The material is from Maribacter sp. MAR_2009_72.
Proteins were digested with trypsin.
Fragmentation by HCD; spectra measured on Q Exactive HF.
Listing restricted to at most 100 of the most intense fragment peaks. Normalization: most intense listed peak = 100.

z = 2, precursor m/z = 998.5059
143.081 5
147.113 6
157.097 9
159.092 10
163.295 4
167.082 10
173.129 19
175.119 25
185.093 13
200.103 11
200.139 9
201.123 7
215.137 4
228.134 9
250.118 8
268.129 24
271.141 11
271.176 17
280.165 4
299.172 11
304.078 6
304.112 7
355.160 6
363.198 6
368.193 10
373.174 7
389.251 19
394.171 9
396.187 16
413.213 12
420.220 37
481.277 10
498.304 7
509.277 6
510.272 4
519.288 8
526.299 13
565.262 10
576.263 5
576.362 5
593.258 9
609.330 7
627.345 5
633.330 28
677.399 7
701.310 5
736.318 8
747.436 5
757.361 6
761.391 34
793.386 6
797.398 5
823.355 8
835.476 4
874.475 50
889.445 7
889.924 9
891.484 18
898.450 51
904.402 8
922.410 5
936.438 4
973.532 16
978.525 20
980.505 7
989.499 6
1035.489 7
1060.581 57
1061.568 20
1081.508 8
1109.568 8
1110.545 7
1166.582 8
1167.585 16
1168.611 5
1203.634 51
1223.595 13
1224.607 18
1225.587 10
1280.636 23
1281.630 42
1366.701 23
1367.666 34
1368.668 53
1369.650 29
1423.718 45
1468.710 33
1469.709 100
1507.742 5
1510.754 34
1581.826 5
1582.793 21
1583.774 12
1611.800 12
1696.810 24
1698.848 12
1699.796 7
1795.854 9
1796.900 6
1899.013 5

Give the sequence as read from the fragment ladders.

The neutral mass calculated from the precursor m/z 998.5059 and charge 2+ is 1994.997 Da.

y ladder (C-terminus first), start = water + proton (19.018):
y1 175.119: +156.101 = R
y3 363.198: +188.079 = possibly G + M, or S + T (order not shown)
y4 420.220: +57.022 = G
y5 519.288: +99.068 = V
y6 633.330: +114.042 = N
y7 761.391: +128.061 = Q
y8 874.475: +113.084 = L/I
y9 973.532: +99.057 = V
y10 1060.581: +87.049 = S
y11 1203.634: +143.053 = E(+14.02)
y12 1366.701: +163.067 = Y
y13 1423.718: +57.017 = G
y14 1510.754: +87.036 = S
y15 1611.800: +101.046 = T
y16 1698.848: +87.048 = S
Taking the last y ion from MH+ leaves 297.16 = residues left unassigned

Starting from a proton (1.007), the b series reads from the N-terminus:
b2 201.123: +200.116 = possibly L/I + S, or T + V (order not shown)
b(n) 793.386: +592.263 = residues left unassigned
b(n) 936.438: +143.052 = E(+14.02)

Across the two ladders, b 201.123 to the complement of y 1698.848: 97.04 = P

Reading, N- to C-terminus: [200.116 Da]PSTSGYE[Methyl]SVLQNVG[188.079 Da]R (unresolved stretches are given as masses). I and L are not distinguished.

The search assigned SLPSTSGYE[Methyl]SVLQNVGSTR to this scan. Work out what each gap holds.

The gap of 200.116 is SL, calculated 200.116.
The gap of 188.079 is ST, calculated 188.080.
Peptide mass: 1994.991 Da (calculated).

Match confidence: very likely, 90%
Assigned peaks:
- a2, 173.129
- y1, 175.119
- b2, 201.123
- NVG internal, 271.141
- b3-H2O, 280.165
- y3, 363.198
- PSTS internal, 373.174
- y4, 420.220
- y5, 519.288
- PSTSGY internal, 593.258
- y6, 633.330
- y7, 761.391
- b8, 793.386
- y15-H2O++, 797.398
- y8, 874.475
- y17-H2O++, 889.445
- y17-NH3++, 889.924
- y17++, 898.450
- b9, 936.438
- y9, 973.532
- precursor-H2O++, 989.499
- y10, 1060.581
- y11, 1203.634
- y12, 1366.701
- y13, 1423.718
- y14, 1510.754
- y15, 1611.800
- y16, 1698.848
- y17, 1795.854